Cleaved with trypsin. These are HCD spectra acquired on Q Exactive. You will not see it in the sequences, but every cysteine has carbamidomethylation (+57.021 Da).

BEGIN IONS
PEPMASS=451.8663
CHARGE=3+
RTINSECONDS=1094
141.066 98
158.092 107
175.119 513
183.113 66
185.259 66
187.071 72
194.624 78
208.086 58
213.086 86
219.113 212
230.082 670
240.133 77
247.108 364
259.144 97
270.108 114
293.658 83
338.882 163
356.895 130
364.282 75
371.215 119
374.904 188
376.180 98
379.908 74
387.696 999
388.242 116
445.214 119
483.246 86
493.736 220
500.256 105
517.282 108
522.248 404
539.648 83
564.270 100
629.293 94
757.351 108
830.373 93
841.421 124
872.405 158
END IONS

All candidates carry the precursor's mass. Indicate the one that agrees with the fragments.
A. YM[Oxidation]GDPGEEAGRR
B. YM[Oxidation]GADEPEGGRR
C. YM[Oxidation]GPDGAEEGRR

YM[Oxidation]GPDGAEEGRR, option C. Looking at matched b and y ions, we get 6 for A, 5 for B and 9 for C.

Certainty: secure
Fragment assignments:
ion	m/z
y1 +R	175.12
y3 +GR	388.24
y3(2+)	194.62
y4 +E	517.28
y4(2+)	259.14
y7(2+) +GAE	387.70
y8(2+) +D	445.21
y9(2+) +P	493.74
y10(2+) +G	522.25
y1-NH3	158.09
y3-NH3	371.22
y4-NH3	500.26
b2-CH4SO	247.11
internal EG	187.07
internal PD	213.09
internal GPD	270.11